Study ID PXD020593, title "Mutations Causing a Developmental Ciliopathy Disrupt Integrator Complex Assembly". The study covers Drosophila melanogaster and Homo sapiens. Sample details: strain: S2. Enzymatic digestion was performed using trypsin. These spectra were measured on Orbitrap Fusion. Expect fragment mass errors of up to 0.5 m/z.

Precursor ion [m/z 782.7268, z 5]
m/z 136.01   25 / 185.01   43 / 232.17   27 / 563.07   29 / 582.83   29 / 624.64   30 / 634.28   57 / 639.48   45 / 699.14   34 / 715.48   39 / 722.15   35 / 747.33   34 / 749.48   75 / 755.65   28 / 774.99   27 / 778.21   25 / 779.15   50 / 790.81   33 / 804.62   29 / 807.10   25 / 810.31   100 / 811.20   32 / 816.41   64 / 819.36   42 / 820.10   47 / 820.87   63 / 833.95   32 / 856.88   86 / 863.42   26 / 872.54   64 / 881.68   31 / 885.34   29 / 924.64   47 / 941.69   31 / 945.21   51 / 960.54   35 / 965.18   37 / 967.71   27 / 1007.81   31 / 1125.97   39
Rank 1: SPSSYSSSHSSSSSSHSSSHSHASSPVQSSGNC(+57.02)AMAEGR, 90%
Mods: carbamidomethylation on C33; Molecular formula: C151H233N53O66S2; Calculated mass: 3908.5947 Da; Precursor mass error: +0.8 ppm; Share of listed intensity explained: 30%; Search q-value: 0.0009; Measured neutral mass: 3908.598 Da; Residues the ladder does not order: S1-P2, S3-S17, S18-A23, P26-Q28, G31-C33, M35-E37, G38-R39
Assignments:
m/z 136.01   25 imm. Y / 185.01   43 b2 / 232.17   27 y2 / 563.07   29 y5 / 582.83   29 ? / 624.64   30 ? / 634.28   57 y6 / 639.48   45 ? / 699.14   34 ? / 715.48   39 ? / 722.15   35 ? / 747.33   34 ? / 749.48   75 ? / 755.65   28 ? / 774.99   27 ? / 778.21   25 ? / 779.15   50 prec-H2O^5 / 790.81   33 ? / 804.62   29 ? / 807.10   25 ? / 810.31   100 ? / 811.20   32 ? / 816.41   64 b25+++ / 819.36   42 y16++ / 820.10   47 ? / 820.87   63 ? / 833.95   32 b17++ / 856.88   86 ? / 863.42   26 ? / 872.54   64 ? / 881.68   31 y26+++ or b27+++ / 885.34   29 ? / 924.64   47 b28+++ / 941.69   31 ? / 945.21   51 ? / 960.54   35 ? / 965.18   37 y9 / 967.71   27 ? / 1007.81   31 ? / 1125.97   39 ?